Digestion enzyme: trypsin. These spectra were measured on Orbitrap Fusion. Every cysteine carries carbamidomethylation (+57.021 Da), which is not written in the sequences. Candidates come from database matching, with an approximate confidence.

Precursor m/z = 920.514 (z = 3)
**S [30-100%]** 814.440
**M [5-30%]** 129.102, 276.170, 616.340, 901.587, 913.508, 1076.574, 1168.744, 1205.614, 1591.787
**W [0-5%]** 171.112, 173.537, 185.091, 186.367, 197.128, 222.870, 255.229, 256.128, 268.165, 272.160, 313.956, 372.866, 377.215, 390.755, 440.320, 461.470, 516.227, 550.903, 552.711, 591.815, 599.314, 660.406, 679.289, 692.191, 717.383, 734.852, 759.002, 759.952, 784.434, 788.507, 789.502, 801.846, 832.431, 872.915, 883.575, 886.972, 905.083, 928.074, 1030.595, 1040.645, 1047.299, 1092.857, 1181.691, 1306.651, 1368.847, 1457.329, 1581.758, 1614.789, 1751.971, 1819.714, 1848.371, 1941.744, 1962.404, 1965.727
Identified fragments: VA internal 171.112 | PS internal 185.091 | PV internal 197.128 | APS internal 256.128 | PVA internal 268.165 | TVA internal 272.160 | b2+ 276.170 | b3+ 377.215 | PSTTE internal 516.227 | y6-NH3+ 599.314 | y6+ 616.340 | b6+ 660.406 | PSTTEY internal 679.289 | y7+ 717.383 | b7+ 788.507 | y8+ 814.440 | b8-H2O+ 883.575 | b8+ 901.587 | y9+ 913.508 | y10+ 1076.574 | b11+ 1168.744 | y11+ 1205.614 | y12+ 1306.651 | y15+ 1591.787
Candidate peptides:
* FKTVALKLPVAPSTTEYVPTPISGSR [99%]
Formula: C127H207N31O37; Monoisotopic mass: 2758.5269 Da; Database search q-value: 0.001